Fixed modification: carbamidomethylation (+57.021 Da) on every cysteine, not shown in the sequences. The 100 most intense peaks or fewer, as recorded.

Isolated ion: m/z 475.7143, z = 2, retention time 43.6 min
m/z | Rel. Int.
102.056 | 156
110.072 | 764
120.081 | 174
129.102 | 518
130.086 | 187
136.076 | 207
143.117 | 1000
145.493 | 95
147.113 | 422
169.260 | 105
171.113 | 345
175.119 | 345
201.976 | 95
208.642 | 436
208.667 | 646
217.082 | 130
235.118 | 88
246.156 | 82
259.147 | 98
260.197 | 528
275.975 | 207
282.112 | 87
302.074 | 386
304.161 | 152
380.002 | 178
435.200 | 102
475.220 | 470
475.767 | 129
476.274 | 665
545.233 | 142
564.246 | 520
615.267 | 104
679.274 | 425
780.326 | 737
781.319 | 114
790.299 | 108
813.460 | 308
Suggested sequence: GLTDEMER (prob. 0.99)
Formula: C37H63N11O16S
Theoretical neutral mass: 949.4175 Da
Precursor error: -3.6 ppm
Backbone bonds with an ion: 6 of 7
Stretches of unproven order: G1-L2
Peak identities:
143.12  a2
780.33  y6
564.25  y4
679.27  y5
175.12  y1
171.11  b2
102.06  Imm-E
304.16  y2
435.20  y3

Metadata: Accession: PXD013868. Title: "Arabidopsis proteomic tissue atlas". Sample: Arabidopsis thaliana. Sample details: strain: Columbia-0; genotype: wild type. Digestion enzyme: trypsin. How were the spectra acquired? On Q Exactive HF, using HCD.